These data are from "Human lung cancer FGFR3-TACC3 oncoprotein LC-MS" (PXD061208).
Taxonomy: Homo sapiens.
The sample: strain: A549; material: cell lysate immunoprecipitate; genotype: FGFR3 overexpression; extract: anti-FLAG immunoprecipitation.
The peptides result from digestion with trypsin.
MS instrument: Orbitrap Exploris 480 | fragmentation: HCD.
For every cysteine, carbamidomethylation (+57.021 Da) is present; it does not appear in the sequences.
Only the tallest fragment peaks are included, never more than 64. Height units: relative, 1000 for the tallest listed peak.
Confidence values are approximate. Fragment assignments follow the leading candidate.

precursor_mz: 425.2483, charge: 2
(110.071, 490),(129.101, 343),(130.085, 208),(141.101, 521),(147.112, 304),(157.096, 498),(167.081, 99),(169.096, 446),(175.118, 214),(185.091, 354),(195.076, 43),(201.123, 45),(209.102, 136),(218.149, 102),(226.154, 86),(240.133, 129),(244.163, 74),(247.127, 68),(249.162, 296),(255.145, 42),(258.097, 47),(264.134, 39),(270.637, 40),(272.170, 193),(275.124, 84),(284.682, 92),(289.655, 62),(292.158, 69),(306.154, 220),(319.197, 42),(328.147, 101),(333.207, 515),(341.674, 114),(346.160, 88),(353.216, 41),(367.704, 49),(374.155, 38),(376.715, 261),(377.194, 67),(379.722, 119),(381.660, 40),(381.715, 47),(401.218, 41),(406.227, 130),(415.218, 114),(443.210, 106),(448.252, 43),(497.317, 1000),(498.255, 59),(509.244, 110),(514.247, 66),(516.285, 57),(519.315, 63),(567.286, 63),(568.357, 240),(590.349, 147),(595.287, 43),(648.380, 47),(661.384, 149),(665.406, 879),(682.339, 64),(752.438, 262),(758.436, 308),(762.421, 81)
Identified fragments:
| m/z | ion |
|---|---|
| 157.096 | a2 |
| 167.081 | b2-H2O |
| 175.118 | y1 |
| 185.091 | b2 |
| 249.162 | y4++ |
| 255.145 | y2-NH3 |
| 272.170 | y2 |
| 333.207 | y6++ |
| 497.317 | y4 |
| 648.380 | y6-NH3 |
| 665.406 | y6 |
Interpretation: SPAPPKPR, 0.55; SPPAPKPR, 0.30
Precursor neutral mass: 848.482 Da
Another precursor seems to contribute: APAHHPAAISTAK/3 at m/z 424.56, with y1 147.112, b2 169.096, y2 218.149, b3 240.133, y3 319.197, b4 377.194, y4 406.227, b5 514.247, y5 519.315, y6 590.349, y7 661.384, b7 682.339, y8 758.436